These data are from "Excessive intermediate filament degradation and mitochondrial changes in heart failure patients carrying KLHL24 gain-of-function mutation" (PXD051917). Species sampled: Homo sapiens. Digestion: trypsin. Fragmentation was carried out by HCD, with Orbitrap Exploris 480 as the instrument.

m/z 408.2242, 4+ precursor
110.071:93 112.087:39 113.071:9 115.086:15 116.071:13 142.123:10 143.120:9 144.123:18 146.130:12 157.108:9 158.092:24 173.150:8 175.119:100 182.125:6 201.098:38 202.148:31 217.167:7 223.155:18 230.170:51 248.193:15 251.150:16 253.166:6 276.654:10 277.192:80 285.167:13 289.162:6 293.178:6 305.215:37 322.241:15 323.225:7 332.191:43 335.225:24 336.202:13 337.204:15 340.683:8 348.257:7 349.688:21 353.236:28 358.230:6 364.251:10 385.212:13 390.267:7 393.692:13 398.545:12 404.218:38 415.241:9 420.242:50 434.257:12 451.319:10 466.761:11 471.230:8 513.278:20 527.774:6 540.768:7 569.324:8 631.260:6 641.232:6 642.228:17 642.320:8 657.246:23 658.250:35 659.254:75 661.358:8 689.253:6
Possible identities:
1. [+304.2071]-DLRQDEHTRR | confident, 98%
Modifications: a TMTpro tag on the N-terminus
Error: +0.6 ppm
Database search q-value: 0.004
Protein: Rho-related GTP-binding protein RhoC (RHOC, P08134)
Precursor neutral mass: 1628.868 Da
Order taken from the database: L2-R3, Q4-D5, H7-R9
Ions assigned: 175.119 [y1] | 110.071 [Imm-H] | 420.242 [b1] | 112.087 [Imm-R-NH3] | 404.218 [y9+++] | 305.215 [intact tag] | 158.092 [y1-NH3] | 349.688 [y5++] | 513.278 [internal LRQD] | 285.167 [y4++] | 466.761 [b5++] | 276.654 [y4-NH3++] | 415.241 [y3-NH3] | 157.108 [y1-H2O] | 471.230 [y7++] | 569.324 [y4] | 340.683 [y5-H2O++] | 540.768 [y8-NH3++]